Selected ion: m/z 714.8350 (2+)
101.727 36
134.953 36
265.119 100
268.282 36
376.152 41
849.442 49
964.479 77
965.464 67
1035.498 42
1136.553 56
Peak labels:
y7	849.442
y8	964.479
y9	1035.498
y10	1136.553
b3-H2O	376.152
a2	265.119
Possible identities:
- EYTADVQNFVDK: probable, 90%
Modifications: none | Molecular formula: C63H93N15O23 | Theoretical neutral mass: 1427.6569 Da | Share of listed intensity explained: 68% | Taxon: Eubacterium maltosivorans | Order not fixed by the main ion series: E1-Y2, V6-K12

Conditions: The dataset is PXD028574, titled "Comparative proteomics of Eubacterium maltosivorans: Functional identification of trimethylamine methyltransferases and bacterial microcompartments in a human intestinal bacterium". The sample was taken from Eubacterium maltosivorans. Sample details: material: cells; medium: basal medium with 2.5 g/L peptone and 2.5 g/L yeast extract; treatment: carnitine; dose: 20 mM; time: late exponential phase. The peptides result from digestion with trypsin. MS instrument: Orbitrap Exploris 480 | fragmentation: HCD.